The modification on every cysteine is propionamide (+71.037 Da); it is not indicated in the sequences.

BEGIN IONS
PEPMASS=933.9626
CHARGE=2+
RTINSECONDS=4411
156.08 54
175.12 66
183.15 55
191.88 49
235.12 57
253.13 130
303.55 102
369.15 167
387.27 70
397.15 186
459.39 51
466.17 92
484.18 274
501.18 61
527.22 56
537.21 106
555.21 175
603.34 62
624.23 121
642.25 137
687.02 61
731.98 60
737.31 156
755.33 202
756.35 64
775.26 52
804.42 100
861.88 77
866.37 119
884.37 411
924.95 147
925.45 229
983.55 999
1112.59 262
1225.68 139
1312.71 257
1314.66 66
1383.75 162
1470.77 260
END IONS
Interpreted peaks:
- y1+, 175.12
- a4+, 369.15
- y3+, 387.27
- b4+, 397.15
- b5-H2O+, 466.17
- b5+, 484.18
- a6+, 527.22
- b6-H2O+, 537.21
- b6+, 555.21
- b7-H2O+, 624.23
- b7+, 642.25
- b8-H2O+, 737.31
- b8+, 755.33
- y15++, 804.42
- b9-H2O+, 866.37
- b9+, 884.37
- prec-H2O++, 924.95
- prec-NH3++, 925.45
- y9+, 983.55
- y10+, 1112.59
- y11+, 1225.68
- y12+, 1312.71
- y13+, 1383.75
- y14+, 1470.77
First choice: GSDHSASLEPGELAELVR
Confidence: 99%
Mods: none
Formula: C78H127N23O30
Calculated monoisotopic mass: 1865.9119 Da
Intensity explained: 83%
Taxon: Bos taurus

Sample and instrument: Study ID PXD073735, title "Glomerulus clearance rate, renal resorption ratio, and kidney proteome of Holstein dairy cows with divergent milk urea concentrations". Species of origin: Bos taurus. Recorded for this sample: strain: German Holstein; material: kidney cortex and medulla; medium: total mixed ration, 15% crude protein. enzyme=trypsin. Spectra from Q Exactive HF.